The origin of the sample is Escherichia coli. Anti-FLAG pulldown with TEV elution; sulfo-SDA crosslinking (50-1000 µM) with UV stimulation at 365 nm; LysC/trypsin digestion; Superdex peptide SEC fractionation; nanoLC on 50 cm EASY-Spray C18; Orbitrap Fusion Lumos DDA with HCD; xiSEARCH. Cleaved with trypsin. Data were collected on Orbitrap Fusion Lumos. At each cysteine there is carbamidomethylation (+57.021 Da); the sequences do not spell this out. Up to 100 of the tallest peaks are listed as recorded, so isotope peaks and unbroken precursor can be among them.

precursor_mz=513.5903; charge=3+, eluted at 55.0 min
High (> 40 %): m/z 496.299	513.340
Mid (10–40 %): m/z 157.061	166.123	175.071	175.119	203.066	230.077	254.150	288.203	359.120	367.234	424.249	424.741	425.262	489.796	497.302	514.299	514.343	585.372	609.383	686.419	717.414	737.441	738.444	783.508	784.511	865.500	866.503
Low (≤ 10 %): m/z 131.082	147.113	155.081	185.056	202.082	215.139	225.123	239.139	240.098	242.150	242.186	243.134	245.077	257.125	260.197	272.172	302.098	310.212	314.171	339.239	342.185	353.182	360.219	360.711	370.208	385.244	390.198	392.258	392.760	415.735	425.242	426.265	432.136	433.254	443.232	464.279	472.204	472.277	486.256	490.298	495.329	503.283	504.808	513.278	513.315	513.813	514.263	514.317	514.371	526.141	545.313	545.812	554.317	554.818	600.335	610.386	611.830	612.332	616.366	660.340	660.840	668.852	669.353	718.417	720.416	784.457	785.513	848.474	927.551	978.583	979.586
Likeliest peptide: SDNDELQQIAHLR (0.99)
Modifications: none | Molecular formula: C63H103N21O24 | Theoretical neutral mass: 1537.7485 Da | Precursor mass error: +0.4 ppm | Bonds covered: 11 of 12 | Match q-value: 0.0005 | Protein match: Pyridoxine/pyridoxamine 5'-phosphate oxidase (pdxH, Q8X647) | Position in protein: 2-14 | Organism: Escherichia coli | Precursor neutral mass: 1537.749 Da
Marked peaks: 175.12: y1, 288.20: y2, 425.26: y3, 496.30: y4, 609.38: y5, 737.44: y6, 865.50: y7, 433.25: y7^2, 978.58: y8, 489.80: y8^2, 554.32: y9^2, 611.83: y10^2, 668.85: y11^2, 203.07: b2, 432.14: b4, 720.42: y6-17, 360.71: y6-17^2, 848.47: y7-17, 424.74: y7-17^2, 545.31: y9-18^2, 660.34: y11-17^2, 185.06: b2-18, 175.07: a2, 202.08: int(DN-28), 215.14: int(EL-28), 225.12: int(EL-18), 230.08: int(DN), 242.15: int(LQ), 243.13: int(EL), 245.08: int(DE), 257.13: int(QQ), 359.12: int(NDE), 370.21: int(LQQ), 472.20: int(NDEL), 425.24: y7-17^2 isotope, 426.27: y3 isotope, 490.30: y8^2 isotope, 497.30: y4 isotope, 545.81: y9-18^2 isotope, 554.82: y9^2 isotope, 610.39: y5 isotope, 612.33: y10^2 isotope, 660.84: y11-17^2 isotope, 669.35: y11^2 isotope, 738.44: y6 isotope, 866.50: y7 isotope, 979.59: y8 isotope